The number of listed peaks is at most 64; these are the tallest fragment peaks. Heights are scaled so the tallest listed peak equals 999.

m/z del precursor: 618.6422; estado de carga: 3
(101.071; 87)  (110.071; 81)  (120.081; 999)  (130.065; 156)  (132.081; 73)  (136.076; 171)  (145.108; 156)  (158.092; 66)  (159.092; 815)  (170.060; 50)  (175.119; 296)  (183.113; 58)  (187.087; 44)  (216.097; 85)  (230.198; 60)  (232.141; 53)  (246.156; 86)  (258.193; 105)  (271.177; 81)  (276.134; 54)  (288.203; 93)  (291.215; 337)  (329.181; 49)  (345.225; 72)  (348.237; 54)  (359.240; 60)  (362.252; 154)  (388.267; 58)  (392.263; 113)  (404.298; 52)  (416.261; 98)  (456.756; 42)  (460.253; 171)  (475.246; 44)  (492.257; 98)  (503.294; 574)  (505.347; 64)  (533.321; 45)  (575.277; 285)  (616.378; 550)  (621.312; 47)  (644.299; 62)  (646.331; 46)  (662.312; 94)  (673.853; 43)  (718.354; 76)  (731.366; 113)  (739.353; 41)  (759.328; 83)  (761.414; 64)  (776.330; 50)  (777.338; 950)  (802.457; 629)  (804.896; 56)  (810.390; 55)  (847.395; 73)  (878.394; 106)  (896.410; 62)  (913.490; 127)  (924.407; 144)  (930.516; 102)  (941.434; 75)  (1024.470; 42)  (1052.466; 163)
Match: (itraq4)-ISDDSDFQWLSQLR
ID confidence: firm
Mods: an iTRAQ 4-plex tag on the N-terminus
Mass error: -1.6 ppm
Bonds covered: 13 of 13
Order taken from the database: none
Identified fragments: Imm-Q at 101.071, Imm-F at 120.081, cleaved tag at 145.108, y1-NH3 at 158.092, Imm-W at 159.092, y1 at 175.119, internal-SQ at 216.097, a1 at 230.198, b1 at 258.193, y2-NH3 at 271.177, internal-FQ at 276.134, y2 at 288.203, internal-LSQ at 329.181, b2 at 345.225, y3 at 416.261, y7-H2O(2+) at 456.756, b3 at 460.253, y4 at 503.294, b4 at 575.277, y5 at 616.378, b5-H2O at 644.299, b5 at 662.312, b6-H2O at 759.328, b6 at 777.338, y6 at 802.457, a7 at 896.410, y7-NH3 at 913.490, b7 at 924.407, y7 at 930.516, a8 at 1024.470, b8 at 1052.466

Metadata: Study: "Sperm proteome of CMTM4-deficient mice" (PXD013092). Source organism: Mus musculus. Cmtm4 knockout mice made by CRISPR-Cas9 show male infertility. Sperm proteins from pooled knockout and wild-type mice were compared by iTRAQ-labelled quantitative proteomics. Conditions of this sample: material: sperm; itraq mix: Cmtm4 knockout and wild type. The digestion used trypsin. The instrument in this experiment was Q Exactive.